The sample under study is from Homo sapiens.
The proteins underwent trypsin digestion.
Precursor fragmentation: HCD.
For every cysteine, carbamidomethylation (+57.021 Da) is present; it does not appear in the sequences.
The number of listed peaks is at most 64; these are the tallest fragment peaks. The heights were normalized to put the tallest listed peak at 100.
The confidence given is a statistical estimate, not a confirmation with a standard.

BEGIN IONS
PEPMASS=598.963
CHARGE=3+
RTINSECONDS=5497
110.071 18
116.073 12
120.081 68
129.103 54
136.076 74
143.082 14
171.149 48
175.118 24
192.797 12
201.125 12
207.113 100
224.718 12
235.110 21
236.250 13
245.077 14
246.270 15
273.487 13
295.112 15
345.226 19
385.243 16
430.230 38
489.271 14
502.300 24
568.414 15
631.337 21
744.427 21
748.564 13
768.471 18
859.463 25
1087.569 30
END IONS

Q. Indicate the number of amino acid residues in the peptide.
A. Residues: 15.

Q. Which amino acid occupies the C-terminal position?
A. R, arginine.

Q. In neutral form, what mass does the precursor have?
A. Multiplying (m/z − 1.00728) by 3 gives a neutral mass of 1793.867 Da.

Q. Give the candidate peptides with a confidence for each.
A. {"SFDETKDLDLEDIVR": 0.99}

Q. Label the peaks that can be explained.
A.
175.118 y(1)
502.300 y(4)
631.337 y(5)
744.427 y(6)
859.463 y(7)
430.230 y(7)^2+
1087.569 y(9)
235.110 b(2)
207.113 a(2)
245.077 internal DE
120.081 F immonium

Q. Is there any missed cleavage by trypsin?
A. After K6; 1 in total.

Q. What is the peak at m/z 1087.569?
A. m/z 1087.569 is due to y(9), that is, the last 9 residues (DLDLEDIVR), charge 1+.

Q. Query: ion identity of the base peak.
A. The signal at m/z 207.113 corresponds to a(2), namely the first 2 residues (SF), charge 1+, minus CO.

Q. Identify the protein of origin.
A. Atrial natriuretic peptide receptor 3 (NPR3, P17342), residues 235 to 249.